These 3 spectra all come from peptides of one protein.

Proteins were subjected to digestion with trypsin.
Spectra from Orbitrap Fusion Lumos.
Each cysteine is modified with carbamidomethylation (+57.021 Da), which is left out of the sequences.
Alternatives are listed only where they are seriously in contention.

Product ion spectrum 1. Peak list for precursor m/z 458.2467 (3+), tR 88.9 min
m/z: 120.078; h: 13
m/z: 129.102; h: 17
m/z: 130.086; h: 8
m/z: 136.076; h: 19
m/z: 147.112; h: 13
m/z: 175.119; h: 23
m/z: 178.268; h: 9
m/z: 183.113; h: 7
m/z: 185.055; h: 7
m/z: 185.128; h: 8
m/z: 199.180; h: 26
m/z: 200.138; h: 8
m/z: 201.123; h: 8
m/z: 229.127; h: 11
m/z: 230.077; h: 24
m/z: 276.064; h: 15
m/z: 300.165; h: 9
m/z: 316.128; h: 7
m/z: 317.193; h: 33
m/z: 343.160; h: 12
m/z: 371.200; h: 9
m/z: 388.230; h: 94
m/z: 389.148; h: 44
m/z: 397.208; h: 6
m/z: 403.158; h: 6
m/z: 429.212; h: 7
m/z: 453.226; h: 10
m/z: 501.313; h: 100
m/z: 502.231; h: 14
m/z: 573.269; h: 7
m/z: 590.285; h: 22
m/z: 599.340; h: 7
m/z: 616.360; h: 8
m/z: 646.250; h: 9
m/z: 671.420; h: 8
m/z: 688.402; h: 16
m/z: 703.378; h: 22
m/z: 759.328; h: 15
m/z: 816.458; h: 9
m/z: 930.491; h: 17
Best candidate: CDIIAEGIIAAAR 99%
Peak labels: y1 (175.119), internal-IA (185.128), y2-NH3 (229.127), b2 (276.064), y3-NH3 (300.165), y3 (317.193), y4-NH3 (371.200), y4 (388.230), b3 (389.148), y5 (501.313), b4 (502.231), b5 (573.269), y7 (671.420), b7 (759.328)
Further peaks fit a co-eluting peptide: DNTINLIHMFR (3+, m/z 458.57): b2 (230.077), y3 (453.226), y4 (590.285), y6 (816.458), y7 (930.491)

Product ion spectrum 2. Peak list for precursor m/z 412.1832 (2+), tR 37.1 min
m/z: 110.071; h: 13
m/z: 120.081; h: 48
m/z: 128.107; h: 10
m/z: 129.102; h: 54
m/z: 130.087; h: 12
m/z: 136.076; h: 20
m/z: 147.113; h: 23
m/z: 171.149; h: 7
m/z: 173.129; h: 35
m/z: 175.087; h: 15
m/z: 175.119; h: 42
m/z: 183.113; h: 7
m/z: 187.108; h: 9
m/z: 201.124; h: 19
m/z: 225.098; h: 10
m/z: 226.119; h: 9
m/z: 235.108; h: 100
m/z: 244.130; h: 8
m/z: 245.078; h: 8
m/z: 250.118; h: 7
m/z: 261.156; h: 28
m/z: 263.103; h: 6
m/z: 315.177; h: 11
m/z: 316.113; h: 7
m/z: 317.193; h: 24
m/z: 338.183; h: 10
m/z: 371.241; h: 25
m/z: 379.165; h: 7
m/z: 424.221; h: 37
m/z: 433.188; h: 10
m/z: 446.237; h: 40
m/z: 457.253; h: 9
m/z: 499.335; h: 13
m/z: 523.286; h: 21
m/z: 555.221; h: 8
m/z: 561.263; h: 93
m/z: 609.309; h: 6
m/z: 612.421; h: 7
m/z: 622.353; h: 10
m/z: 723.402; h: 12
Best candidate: DFDEAAR 95%
Peak labels: imm F (120.081), y1 (175.119), a2 (235.108), internal-DE (245.078), b2 (263.103), internal-DEA (316.113), y3 (317.193), y4 (446.237), y5 (561.263)
Further peaks fit a co-eluting peptide: VTVVYNK (2+, m/z 411.74): y1 (147.113), b2 (201.124), y2 (261.156), y3 (424.221), y4 (523.286), y5 (622.353), y6 (723.402)

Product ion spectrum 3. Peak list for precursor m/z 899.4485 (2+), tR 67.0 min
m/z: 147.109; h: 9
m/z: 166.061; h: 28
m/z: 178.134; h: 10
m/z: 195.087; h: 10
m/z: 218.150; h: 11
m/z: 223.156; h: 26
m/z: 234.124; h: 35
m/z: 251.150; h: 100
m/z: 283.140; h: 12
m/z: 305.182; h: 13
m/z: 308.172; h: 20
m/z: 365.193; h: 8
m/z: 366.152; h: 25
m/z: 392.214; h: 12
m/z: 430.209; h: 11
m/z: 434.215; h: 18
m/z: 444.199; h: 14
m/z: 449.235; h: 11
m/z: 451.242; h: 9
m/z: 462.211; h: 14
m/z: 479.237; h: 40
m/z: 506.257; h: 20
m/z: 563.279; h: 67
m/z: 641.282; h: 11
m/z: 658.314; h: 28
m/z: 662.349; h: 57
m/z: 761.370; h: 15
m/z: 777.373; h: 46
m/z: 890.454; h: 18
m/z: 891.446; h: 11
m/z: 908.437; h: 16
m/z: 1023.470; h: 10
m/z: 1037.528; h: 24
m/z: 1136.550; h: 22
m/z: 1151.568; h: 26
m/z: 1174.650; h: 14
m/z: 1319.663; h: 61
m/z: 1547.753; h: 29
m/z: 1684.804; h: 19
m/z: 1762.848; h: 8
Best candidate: LHGGNPANFLDVGGGSSAK 99%
Peak labels: internal-HG (195.087), y2 (218.150), a2 (223.156), b2 (251.150), internal-NPA (283.140), y3 (305.182), b3 (308.172), b4 (365.193), internal-HGGN (366.152), y4 (392.214), internal-PANF (430.209), y5 (449.235), a5 (451.242), b5-NH3 (462.211), b5 (479.237), y6 (506.257), y7 (563.279), y8 (662.349), b8 (761.370), y9 (777.373), y10 (890.454), b9 (908.437), y11 (1037.528), b11 (1136.550), y12 (1151.568), y14 (1319.663), y17 (1547.753), y18 (1684.804)

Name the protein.
Succinate--CoA ligase [ADP-forming] subunit beta, mitochondrial (g.22201, A0A1B6FSU6, Cuerna arida).

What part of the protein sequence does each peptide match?
LHGGNPANFLDVGGGSSAK (322-340), CDIIAEGIIAAAR (369-381), DFDEAAR (417-423).

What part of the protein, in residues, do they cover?
39/448 residues (9%).